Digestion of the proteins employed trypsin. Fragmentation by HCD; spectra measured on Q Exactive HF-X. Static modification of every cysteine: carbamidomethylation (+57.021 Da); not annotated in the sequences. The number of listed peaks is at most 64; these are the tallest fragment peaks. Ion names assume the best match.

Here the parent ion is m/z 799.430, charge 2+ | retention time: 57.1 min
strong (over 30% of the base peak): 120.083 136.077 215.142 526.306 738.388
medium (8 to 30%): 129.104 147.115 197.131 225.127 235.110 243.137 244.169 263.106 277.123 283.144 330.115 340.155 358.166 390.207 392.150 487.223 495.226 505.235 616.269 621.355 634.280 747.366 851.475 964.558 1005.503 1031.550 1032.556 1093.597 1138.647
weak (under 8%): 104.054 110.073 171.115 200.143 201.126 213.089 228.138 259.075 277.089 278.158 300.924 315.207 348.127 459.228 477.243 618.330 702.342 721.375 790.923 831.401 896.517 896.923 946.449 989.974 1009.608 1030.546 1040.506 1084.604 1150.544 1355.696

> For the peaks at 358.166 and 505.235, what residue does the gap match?
They sit 147.069 apart, and that matches phenylalanine (F) (residue mass 147.068).

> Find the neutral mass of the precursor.
1596.845 Da = 2 × (m/z − 1.00728).

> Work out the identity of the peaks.
147.115 [y1+]; 244.169 [y2+]; 315.207 [y3+]; 526.306 [y5+]; 738.388 [y7+]; 851.475 [y8+]; 964.558 [y9+]; 1093.597 [y10+]; 1355.696 [y12+]; 243.137 [b2+]; 358.166 [b3+]; 505.235 [b4+]; 634.280 [b5+]; 747.366 [b6+]; 129.104 [y1-H2O+]; 225.127 [b2-H2O+]; 340.155 [b3-H2O+]; 487.223 [b4-H2O+]; 616.269 [b5-H2O+]; 215.142 [a2+]; 477.243 [a4+]; 213.089 [PD internal]; 235.110 [DF-CO internal]; 263.106 [DF internal]; 277.123 [FE internal]; 283.144 [PNA internal]; 390.207 [FEL internal]; 392.150 [DFE internal]; 495.226 [PDPNA internal]; 120.083 [imm(F)]

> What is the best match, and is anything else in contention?
- EIDFELIPDPNAPK [90%]

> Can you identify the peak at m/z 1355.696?
The ion y12+ accounts for m/z 1355.696: the last 12 residues (DFELIPDPNAPK), charge 1+.

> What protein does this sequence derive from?
Ribonuclease R (rnr, A0AAW9JXW4, Carnobacterium maltaromaticum), residues 714 to 727.